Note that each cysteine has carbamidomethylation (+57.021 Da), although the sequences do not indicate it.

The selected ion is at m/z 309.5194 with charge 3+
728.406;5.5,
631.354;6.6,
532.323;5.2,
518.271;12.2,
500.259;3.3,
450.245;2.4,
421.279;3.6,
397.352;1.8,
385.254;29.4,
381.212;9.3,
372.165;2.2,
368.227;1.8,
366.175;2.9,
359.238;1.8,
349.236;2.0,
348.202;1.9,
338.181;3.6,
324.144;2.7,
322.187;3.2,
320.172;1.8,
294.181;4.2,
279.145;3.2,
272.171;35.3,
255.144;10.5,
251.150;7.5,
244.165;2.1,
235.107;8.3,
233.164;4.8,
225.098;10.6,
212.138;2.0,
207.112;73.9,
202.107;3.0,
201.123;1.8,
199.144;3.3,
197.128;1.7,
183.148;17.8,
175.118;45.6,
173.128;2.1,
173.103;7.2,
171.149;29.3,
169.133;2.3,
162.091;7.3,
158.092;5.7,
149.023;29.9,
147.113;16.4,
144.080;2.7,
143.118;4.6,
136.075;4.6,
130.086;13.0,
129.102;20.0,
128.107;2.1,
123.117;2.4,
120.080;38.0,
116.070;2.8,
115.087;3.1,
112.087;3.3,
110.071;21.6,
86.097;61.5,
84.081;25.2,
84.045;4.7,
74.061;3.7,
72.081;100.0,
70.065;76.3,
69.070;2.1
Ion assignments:
147.113	y1+
74.061	y1++
294.181	y2+
381.212	y3+
518.271	y4+
631.354	y5+
728.406	y6+
199.144	b2+
129.102	y1-H2O+
130.086	y1-NH3+
500.259	y4-H2O+
171.149	a2+
169.133	int VP-CO
197.128	int VP
207.112	int SF-CO
225.098	int HS
235.107	int SF
251.150	int LH
320.172	int LHS-H2O
338.181	int LHS
348.202	int PLH
372.165	int HSF
70.065	imm(P)
72.081	imm(V)
84.081	imm(K-NH3)
86.097	imm(L/I)
110.071	imm(H)
120.080	imm(F)
Best hit: VVPLHSFK
Certainty: 0.99
Modifications: none
Chemical formula: C45H71N11O10
Bonds covered: 6 of 7
Organism: Schistosoma mansoni

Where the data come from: The sample under study is from Schistosoma mansoni. Sample details: material: male head; time: adult, 45 days after mouse infection; sex: male. The digest was prepared with trypsin.